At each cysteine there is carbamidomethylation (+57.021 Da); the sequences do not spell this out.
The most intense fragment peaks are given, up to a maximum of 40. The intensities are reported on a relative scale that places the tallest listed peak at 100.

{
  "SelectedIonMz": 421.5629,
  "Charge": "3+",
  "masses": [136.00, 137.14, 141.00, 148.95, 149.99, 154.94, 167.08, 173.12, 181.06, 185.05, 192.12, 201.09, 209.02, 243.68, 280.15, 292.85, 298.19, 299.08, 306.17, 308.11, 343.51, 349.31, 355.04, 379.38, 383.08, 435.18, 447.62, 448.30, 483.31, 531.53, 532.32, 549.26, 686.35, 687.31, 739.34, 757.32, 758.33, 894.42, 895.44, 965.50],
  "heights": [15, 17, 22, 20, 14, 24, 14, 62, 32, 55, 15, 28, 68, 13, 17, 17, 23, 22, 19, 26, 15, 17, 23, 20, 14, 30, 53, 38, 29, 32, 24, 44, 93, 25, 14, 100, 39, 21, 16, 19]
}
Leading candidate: LSPAHAHNHLR[Label:13C(6)15N(4)]
Confidence in the match: 0.99
Mods: a heavy SILAC label on R11
Molecular formula: C48[13C]6H85N17[15N]4O14
Theoretical neutral mass: 1261.6668 Da
Share of listed intensity explained: 61%
Bond coverage: 8 of 10
Source protein: Zinc finger SWIM domain-containing protein 8 (ZSWIM8, A7E2V4)
Location: 1743-1753
Organism: Homo sapiens
Identified fragments:
mz,ion
167.08,y1-H2O
173.12,a2
185.05,y1
201.09,b2
298.19,y2
343.51,y5(2+)
355.04,y9(3+)
379.38,y6(2+)
435.18,y3
447.62,y7(2+)
483.31,b9(2+) or y8(2+)
531.53,y9(2+)
549.26,y4
686.35,y5
687.31,y5 13C
757.32,y6
758.33,y6 13C
894.42,y7
965.50,y8 or b9

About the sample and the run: The sample was sourced from Homo sapiens. Acquired on Orbitrap Fusion. The fragment scans are low resolution (about ±0.5 m/z).